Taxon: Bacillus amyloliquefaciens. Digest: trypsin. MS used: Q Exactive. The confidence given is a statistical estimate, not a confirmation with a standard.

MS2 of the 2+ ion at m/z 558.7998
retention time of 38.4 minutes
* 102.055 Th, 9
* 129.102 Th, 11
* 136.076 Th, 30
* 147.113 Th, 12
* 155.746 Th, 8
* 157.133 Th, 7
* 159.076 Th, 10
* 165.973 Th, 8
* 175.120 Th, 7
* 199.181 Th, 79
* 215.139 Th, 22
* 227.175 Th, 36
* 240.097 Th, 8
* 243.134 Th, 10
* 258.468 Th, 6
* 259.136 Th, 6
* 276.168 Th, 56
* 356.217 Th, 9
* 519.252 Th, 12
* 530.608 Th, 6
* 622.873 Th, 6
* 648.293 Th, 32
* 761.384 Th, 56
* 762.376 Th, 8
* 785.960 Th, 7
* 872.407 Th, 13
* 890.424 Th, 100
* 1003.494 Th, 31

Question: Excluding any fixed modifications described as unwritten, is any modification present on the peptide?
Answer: Negative.

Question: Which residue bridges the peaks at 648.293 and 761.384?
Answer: With a residue mass of 113.084, leucine or isoleucine (L/I) matches the gap of 113.091.

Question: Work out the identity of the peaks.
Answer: 175.120 = y1, 276.168 = y2, 519.252 = y4, 648.293 = y5, 761.384 = y6, 890.424 = y7, 1003.494 = y8, 227.175 = b2, 356.217 = b3, 259.136 = y2-NH3, 872.407 = y7-H2O, 199.181 = a2, 215.139 = int. LE-CO, 243.134 = int. LE, 102.055 = imm E

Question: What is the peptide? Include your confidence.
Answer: ILEIEQDTR
Confidence in the match: 99%

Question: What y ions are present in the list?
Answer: y1, y2, y4, y5, y6, y7 and y8.

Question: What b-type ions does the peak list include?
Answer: b2 and b3.